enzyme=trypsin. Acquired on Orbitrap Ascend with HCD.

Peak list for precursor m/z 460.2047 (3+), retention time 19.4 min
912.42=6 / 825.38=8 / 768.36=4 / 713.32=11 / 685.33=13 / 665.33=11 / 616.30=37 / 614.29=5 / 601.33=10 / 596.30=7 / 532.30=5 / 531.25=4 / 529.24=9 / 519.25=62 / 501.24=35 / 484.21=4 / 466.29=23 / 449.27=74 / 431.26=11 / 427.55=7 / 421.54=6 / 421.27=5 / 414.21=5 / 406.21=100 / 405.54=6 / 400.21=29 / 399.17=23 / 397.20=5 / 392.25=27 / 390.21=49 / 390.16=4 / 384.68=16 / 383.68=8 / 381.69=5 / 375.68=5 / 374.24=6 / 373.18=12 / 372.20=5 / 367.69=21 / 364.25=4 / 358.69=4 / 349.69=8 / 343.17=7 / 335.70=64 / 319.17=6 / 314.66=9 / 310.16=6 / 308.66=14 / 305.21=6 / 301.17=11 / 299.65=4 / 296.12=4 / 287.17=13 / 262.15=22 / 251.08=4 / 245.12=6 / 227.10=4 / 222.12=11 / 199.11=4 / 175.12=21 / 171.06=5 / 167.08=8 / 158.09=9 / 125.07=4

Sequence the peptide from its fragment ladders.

Charge 3+ and m/z 460.2047 put the neutral mass of the precursor at 1377.592 Da.

Beginning at water plus a proton (19.018), read the y ions from the C-terminus:
y1 175.12: +156.10 = R
y2 262.15: +87.03 = S
y3 390.21: +128.06 = Q
y4 519.25: +129.04 = E
y5 616.30: +97.05 = P
Going from the last y ion to the whole peptide (MH+): 762.30 = a gap, left open

The b-ion series, read from the N-terminus, with a start of 1.007 (one proton):
b1 392.25: +391.24 = S with the terminal +304.21
b2 449.27: +57.02 = G
b3 596.30: +147.03 = M(+15.99)

b 596.30 plus y 616.30 differs from the neutral mass plus two protons by 167.01 = S(+79.97)

Result: [TMTpro]-SGM[Oxidation]S[Phospho]PEQSR, 1377.592 Da (calculated).

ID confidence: 0.99
Fragment ions:
* 449.27 = b_2
* 519.25 = y_4
* 390.21 = y_3
* 616.30 = y_5
* 501.24 = y_4-H2O
* 392.25 = b_1
* 262.15 = y_2
* 175.12 = y_1
* 308.66 = y_5++
* 685.33 = y_6-H3PO4
* 373.18 = y_3-NH3
* 665.33 = b_4-H3PO4
* 431.26 = b_2-H2O
* 158.09 = y_1-NH3
* 596.30 = b_3
* 343.17 = y_6-H3PO4++
* 427.55 = precursor-H3PO4+++
* 245.12 = y_2-NH3
* 305.21 = tag ion
* 372.20 = y_3-H2O
* 532.30 = b_3-CH4SO
* 421.27 = a_2
* 364.25 = a_1
* 199.11 = internal PE-CO
* 227.10 = internal PE
* 299.65 = y_5-H2O++